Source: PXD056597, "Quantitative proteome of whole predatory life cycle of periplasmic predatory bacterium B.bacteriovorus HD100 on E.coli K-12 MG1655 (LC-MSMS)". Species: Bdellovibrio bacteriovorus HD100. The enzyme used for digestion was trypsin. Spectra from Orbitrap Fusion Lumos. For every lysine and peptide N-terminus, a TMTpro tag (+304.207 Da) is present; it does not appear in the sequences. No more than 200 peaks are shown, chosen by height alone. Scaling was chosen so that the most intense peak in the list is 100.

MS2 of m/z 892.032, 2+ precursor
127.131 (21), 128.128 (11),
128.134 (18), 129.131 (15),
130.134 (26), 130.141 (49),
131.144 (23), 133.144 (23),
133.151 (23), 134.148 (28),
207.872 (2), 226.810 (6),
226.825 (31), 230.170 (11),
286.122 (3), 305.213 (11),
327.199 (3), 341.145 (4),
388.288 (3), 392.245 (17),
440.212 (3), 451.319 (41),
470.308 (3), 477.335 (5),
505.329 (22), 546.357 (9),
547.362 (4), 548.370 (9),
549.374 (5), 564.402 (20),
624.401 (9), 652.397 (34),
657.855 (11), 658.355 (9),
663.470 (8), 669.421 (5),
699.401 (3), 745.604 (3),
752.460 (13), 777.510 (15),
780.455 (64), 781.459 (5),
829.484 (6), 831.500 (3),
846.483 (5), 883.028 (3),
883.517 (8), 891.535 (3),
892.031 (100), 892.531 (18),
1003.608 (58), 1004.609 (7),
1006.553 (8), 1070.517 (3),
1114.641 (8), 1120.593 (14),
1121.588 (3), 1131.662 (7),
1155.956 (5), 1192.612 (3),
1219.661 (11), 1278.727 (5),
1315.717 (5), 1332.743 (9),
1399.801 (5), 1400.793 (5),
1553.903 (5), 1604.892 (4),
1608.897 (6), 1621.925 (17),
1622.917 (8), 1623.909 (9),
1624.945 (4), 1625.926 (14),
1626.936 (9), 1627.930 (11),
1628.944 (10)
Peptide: SLFQPENVLK, confident, 99%
Mods: only the fixed ones; Bonds covered: 8 of 9; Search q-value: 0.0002; Source protein: Carbonic anhydrase (cah, Q6MKW8); Residues: 137-146; Precursor neutral mass: 1782.049 Da; Order not shown by the fragments: P5-E6
Marked peaks:
ion	m/z
y1	451.319
y2	564.402
y3	663.470
y4	777.510
y6	1003.608
y7	1131.662
y8	1278.727
b1	392.245
b2	505.329
b3	652.397
b4	780.455
b6	1006.553
b7	1120.593
b8	1219.661
b9	1332.743
y7-NH3	1114.641
b9-NH3	1315.717
a2	477.335
a3	624.401
a4	752.460
precursor-H2O 2+	883.028
precursor-NH3 2+	883.517
precursor 2+	892.031
int NVL	327.199
int PEN	341.145
int PENV	440.212
whole tag	305.213
reporter ion	127.131
reporter ion	128.128
reporter ion	128.134
reporter ion	129.131
reporter ion	130.134
reporter ion	130.141
reporter ion	131.144
reporter ion	133.144
reporter ion	133.151
reporter ion	134.148
b4 isotope	781.459
precursor 2+ isotope	892.531
y6 isotope	1004.609
b7 isotope	1121.588